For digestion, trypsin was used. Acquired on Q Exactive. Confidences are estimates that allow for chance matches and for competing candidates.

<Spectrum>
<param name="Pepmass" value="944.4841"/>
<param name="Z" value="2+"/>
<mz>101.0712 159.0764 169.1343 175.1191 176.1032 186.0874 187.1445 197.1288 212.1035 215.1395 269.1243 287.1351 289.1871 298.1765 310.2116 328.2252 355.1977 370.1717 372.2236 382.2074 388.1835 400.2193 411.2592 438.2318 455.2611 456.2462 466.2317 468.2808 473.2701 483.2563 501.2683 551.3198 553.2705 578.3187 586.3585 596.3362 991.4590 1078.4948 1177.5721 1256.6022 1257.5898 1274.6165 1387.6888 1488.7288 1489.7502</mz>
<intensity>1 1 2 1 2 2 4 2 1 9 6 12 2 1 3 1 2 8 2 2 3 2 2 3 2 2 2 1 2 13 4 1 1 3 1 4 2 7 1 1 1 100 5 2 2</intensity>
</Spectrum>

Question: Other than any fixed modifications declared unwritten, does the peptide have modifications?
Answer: None.

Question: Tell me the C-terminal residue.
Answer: Arginine (R)

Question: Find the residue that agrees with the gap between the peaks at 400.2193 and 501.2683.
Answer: The interval measures 101.0490 and matches threonine (T), residue mass 101.0477.

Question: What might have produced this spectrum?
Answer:
- ITGQTIPVSGAYFNYTR (99%)

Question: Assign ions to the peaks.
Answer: 175.1191 -> y1, 553.2705 -> y4, 991.4590 -> y8, 1078.4948 -> y9, 1177.5721 -> y10, 1274.6165 -> y11, 1387.6888 -> y12, 1488.7288 -> y13, 215.1395 -> b2, 400.2193 -> b4, 501.2683 -> b5, 1256.6022 -> y11-H2O, 1257.5898 -> y11-NH3, 197.1288 -> b2-H2O, 382.2074 -> b4-H2O, 483.2563 -> b5-H2O, 596.3362 -> b6-H2O, 187.1445 -> a2, 372.2236 -> a4, 473.2701 -> a5, 159.0764 -> int(TG), 186.0874 -> int(GQ), 269.1243 -> int(TGQ-H2O), 287.1351 -> int(TGQ), 310.2116 -> int(IPV), 388.1835 -> int(TGQT), 411.2592 -> int(TIPV), 101.0712 -> imm. Q

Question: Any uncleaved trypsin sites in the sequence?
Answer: None present.